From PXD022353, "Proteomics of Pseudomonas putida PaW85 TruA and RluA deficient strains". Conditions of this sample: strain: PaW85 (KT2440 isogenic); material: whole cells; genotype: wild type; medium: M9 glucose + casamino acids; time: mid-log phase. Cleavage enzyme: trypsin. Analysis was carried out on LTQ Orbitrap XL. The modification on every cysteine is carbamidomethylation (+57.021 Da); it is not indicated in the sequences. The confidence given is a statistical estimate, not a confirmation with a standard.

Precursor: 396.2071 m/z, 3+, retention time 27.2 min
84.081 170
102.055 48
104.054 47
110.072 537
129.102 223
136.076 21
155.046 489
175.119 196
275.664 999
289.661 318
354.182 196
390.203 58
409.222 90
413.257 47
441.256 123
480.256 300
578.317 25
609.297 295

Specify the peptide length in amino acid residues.
The peptide is 10 residues long.

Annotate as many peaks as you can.
mz,ion
175.119,y1 +R
409.222,y3 +YA
480.256,y4 +A
609.297,y5 +E
441.256,b4
578.317,b5 +H
289.661,b5²⁺
354.182,b6²⁺ +E
390.203,p-H2O³⁺
102.055,imm E
110.072,imm H
136.076,imm Y

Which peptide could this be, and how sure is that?
VRNAHEAYAR
Est. probability: 99%
Close rivals: n/a

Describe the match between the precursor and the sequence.
The computed m/z is 396.2074; the error is therefore -0.7 ppm.

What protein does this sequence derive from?
4-hydroxyphenylpyruvate dioxygenase (hpd, Q88HC7), residues 85 to 94.